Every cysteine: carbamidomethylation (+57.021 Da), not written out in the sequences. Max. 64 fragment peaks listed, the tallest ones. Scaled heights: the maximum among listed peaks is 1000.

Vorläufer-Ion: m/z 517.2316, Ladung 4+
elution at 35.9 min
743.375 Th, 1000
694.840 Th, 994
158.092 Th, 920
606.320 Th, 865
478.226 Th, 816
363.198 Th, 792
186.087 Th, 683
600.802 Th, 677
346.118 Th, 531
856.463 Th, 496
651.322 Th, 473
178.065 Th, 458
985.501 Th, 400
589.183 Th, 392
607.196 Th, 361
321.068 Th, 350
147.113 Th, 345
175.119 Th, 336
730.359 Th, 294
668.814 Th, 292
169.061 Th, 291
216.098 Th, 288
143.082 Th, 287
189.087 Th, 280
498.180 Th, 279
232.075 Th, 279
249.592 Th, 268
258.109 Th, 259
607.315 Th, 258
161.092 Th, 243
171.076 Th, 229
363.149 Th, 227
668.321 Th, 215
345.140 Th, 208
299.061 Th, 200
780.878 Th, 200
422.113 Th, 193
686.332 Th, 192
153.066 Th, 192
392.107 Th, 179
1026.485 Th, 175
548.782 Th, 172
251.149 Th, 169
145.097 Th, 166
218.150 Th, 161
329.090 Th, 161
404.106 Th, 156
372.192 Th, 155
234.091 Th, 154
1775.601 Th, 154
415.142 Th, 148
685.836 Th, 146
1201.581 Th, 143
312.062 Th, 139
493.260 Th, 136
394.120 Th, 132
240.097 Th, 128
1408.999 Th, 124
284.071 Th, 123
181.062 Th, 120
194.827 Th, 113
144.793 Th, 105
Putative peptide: NACCTASTSQELHKDTSR [99%]
PTMs: only the fixed ones
Molecular formula: C79H132N28O33S2
Mass error: +1.0 ppm
Cleavages seen: 14 of 17
Observed mass: 2064.897 Da
Order not fixed by the main ion series: N1-A2, S9-Q10, T16-S17
Interpreted peaks: 175.119 y1; 363.198 y3; 478.226 y4; 606.320 y5; 743.375 y6; 372.192 y6++; 856.463 y7; 985.501 y8; 493.260 y8++; 600.802 y10++; 651.322 y11++; 694.840 y12++; 730.359 y13++; 780.878 y14++; 186.087 b2; 346.118 b3; 607.196 b5; 685.836 y12-H2O++; 686.332 y12-NH3++; 169.061 b2-NH3; 329.090 b3-NH3; 589.183 b5-H2O; 158.092 a2; 161.092 ST-CO internal; 171.076 ST-H2O internal; 189.087 ST internal; 216.098 SQ internal; 232.075 AC internal; 240.097 QE-H2O internal; 251.149 LH internal; 258.109 QE internal; 321.068 CC internal; 345.140 SQE internal; 392.107 ACC internal; 404.106 CCT-H2O internal; 422.113 CCT internal

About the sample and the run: The biological material was derived from Homo sapiens. Experimental condition: material: wound fluid; clinical group: fingertip amputation wound; treatment: silicone finger cap. Protein cleavage by trypsin. Note that the instrument was Q Exactive HF.